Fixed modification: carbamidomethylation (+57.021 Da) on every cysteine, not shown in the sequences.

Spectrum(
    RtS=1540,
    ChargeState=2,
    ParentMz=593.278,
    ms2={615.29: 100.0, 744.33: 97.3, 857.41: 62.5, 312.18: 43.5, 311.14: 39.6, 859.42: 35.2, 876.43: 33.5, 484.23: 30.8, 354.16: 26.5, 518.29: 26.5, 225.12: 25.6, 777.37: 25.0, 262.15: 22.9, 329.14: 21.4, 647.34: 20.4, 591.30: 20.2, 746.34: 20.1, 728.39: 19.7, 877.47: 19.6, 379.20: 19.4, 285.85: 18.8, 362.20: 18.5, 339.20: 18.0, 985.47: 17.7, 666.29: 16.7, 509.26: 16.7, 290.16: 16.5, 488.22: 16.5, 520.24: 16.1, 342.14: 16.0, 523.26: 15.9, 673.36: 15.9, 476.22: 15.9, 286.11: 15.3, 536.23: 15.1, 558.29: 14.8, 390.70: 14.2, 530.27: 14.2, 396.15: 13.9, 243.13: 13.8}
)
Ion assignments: 312.18: y2 +HR | 615.29: y5 +SSE | 744.33: y6 +E | 857.41: y7 +L | 985.47: y8 +Q | 329.14: b3 +EAQ | 484.23: y8-H2O 2+ | 520.24: y9-NH3 2+ | 311.14: b3-H2O | 243.13: internal LE
Likeliest peptide: EAQLESSEHR [0.99]
Formula: C47H76N16O20; Precursor neutral mass: 1184.541 Da; Peptide ends: one end was not made by the enzyme; Order not fixed by the main ion series: E1-A2, S6-E8, H9-R10

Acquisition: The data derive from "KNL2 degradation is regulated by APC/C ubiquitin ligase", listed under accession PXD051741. Sampled organism(s): Arabidopsis thaliana. Conditions of this sample: extract: IgG bead affinity purification, in-gel tryptic digest. Proteolysis was carried out with trypsin. The peptides were measured on maXis.